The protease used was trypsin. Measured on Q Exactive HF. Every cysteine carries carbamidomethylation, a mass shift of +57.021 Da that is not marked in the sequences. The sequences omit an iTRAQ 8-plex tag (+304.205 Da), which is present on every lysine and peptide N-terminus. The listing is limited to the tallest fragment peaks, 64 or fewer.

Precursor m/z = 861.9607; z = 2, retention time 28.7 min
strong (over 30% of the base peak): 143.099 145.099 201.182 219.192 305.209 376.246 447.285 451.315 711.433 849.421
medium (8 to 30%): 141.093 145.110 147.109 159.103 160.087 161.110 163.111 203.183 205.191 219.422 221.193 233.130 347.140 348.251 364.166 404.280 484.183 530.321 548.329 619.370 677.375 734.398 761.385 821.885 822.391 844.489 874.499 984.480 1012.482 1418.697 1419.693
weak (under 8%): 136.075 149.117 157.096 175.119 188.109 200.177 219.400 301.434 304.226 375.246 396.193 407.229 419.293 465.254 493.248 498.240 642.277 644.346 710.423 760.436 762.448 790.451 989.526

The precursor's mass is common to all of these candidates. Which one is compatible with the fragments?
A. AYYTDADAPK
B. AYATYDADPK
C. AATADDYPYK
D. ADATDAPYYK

Candidate C. Matched ions (b and y): 2 for A, 2 for B, 11 for C and 4 for D.

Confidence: 0.99
Fragment matches: {"376.25": "b1+", "451.32": "y1+", "849.42": "b6+", "711.43": "y3+", "447.29": "b2+", "305.21": "cleaved tag", "1012.48": "b7+", "734.40": "b5+", "874.50": "y4+", "619.37": "b4+", "530.32": "b3-H2O+", "548.33": "b3+", "348.25": "a1+", "136.08": "Y immonium", "419.29": "a2+", "989.53": "y5+"}